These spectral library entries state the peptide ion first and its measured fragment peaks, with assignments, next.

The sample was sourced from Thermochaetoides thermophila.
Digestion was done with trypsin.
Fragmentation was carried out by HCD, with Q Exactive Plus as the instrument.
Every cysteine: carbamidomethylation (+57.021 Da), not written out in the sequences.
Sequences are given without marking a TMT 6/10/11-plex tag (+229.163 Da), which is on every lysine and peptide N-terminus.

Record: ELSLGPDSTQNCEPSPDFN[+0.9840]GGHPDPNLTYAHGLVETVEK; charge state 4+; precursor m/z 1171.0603
(110.071,35) (immonium H);
(173.462,22);
(173.472,30);
(185.091,7) (int. PS);
(213.086,15) (int. PD);
(230.170,21) (tag ion);
(248.180,8);
(252.108,7) (int. GGH);
(270.108,9) (int. GPD);
(275.080,8) (int. NC);
(359.212,22) (b1+);
(376.274,37) (y1+);
(397.170,14) (int. PSPD);
(404.122,7) (int. NCE);
(464.187,12);
(472.296,31) (b2+);
(505.317,47) (y2+);
(514.776,10);
(547.291,9);
(556.293,16);
(559.327,46) (b3+);
(579.215,9);
(604.386,24) (y3+);
(620.858,27) (y9++);
(644.416,10) (a4+);
(654.397,18) (b4-H2O+);
(672.412,79) (b4+);
(686.353,8);
(698.287,10);
(705.433,64) (y4+);
(720.858,8);
(726.282,25);
(729.433,75) (b5+);
(757.856,7);
(766.362,27);
(788.422,16);
(797.388,7);
(816.469,9) (y5-H2O+);
(826.749,9) (y21+++);
(834.475,92) (y5+);
(854.411,7);
(872.418,8);
(875.776,7) (y22+++);
(882.375,11);
(910.366,21);
(933.544,72) (y6+);
(938.364,12);
(940.510,7);
(940.799,9);
(941.511,73) (b7+);
(946.464,13) (y24+++);
(946.804,31) (y24+++ iso1);
(950.520,66) (y15++);
(979.139,7);
(988.935,7);
(1001.825,9);
(1007.828,14) (y26+++);
(1008.160,45) (y26+++ iso1);
(1010.528,8) (b8-H2O+);
(1028.544,31) (b8+);
(1045.169,8);
(1046.630,25) (y7+);
(1048.556,9);
(1056.559,61) (y17++);
(1103.648,100) (y8+);
(1111.583,15) (b9-H2O+);
(1122.449,15);
(1129.592,35) (b9+);
(1154.092,8);
(1167.056,14);
(1167.305,17);
(1173.612,7);
(1182.109,49) (y20++);
(1207.196,8);
(1231.118,7) (y21-NH3++);
(1239.634,25) (y21++);
(1240.701,26) (y9+);
(1250.899,11);
(1257.651,25) (b10+);
(1283.599,7);
(1286.069,8);
(1311.749,16) (y10+);
(1313.155,10) (y22++);
(1318.608,8);
(1354.283,8);
(1371.698,22) (b11+);
(1372.685,13);
(1391.603,14) (b24++);
(1410.697,8);
(1419.197,24) (y24++);
(1463.211,8);
(1474.802,7) (y11+);
(1502.235,8) (y26-H2O++);
(1509.701,9);
(1511.243,28) (y26++);
(1511.739,57) (y26++ iso1);
(1643.744,8) (b13-NH3+);
(1660.759,22) (b13+);
(1713.281,7);
(1931.199,8)
Estimated probability: 95%